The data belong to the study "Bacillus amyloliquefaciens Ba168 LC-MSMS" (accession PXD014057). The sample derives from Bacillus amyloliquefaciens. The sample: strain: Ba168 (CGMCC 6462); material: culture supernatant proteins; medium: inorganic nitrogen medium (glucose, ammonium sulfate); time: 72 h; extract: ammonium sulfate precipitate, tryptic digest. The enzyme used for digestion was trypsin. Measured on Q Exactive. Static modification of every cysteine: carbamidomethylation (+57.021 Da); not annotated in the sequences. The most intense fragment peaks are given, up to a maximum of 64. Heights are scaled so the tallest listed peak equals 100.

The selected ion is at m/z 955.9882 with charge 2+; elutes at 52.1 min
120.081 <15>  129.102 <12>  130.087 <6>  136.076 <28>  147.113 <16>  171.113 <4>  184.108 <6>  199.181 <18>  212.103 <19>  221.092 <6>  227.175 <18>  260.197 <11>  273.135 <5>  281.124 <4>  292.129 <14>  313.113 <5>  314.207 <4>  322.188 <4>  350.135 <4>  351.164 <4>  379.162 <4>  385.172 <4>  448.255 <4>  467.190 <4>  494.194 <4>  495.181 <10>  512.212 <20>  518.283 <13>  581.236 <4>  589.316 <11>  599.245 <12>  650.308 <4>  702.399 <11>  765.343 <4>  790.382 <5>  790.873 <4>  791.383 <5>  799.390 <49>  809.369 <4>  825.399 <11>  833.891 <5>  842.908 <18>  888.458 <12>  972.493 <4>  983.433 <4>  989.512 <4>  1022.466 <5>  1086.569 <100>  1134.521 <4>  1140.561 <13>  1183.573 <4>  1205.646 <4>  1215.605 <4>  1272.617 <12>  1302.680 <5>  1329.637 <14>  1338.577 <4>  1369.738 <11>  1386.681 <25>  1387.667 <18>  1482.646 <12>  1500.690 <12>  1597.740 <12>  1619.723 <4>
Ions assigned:
147.113,y1 +K
260.197,y2 +I
518.283,y4 +EE
589.316,y5 +A
702.399,y6 +L
888.458,y8 +GE
989.512,y9 +T
1086.569,y10 +P
1215.605,y11 +E
1272.617,y12 +G
1329.637,y13 +G
1386.681,y14 +G
1500.690,y15 +N
1597.740,y16 +P
799.390,y16²⁺
842.908,y17²⁺ +S
227.175,b2 +LL
314.207,b3 +S
825.399,b9
129.102,y1-H2O
130.087,y1-NH3
972.493,y9-NH3
790.382,y16-H2O²⁺
790.873,y16-NH3²⁺
833.891,y17-H2O²⁺
199.181,a2
184.108,internal-PN-CO
212.103,internal-PN
385.172,internal-GEPT
512.212,internal-PNGGGE
Top hit: LLSPNGGGEPTGELAEEIK (confidence 99%)
PTMs: none; Formula: C82H135N21O31; Intensity explained: 66%; Bonds covered: 15 of 18; Precursor neutral mass: 1909.962 Da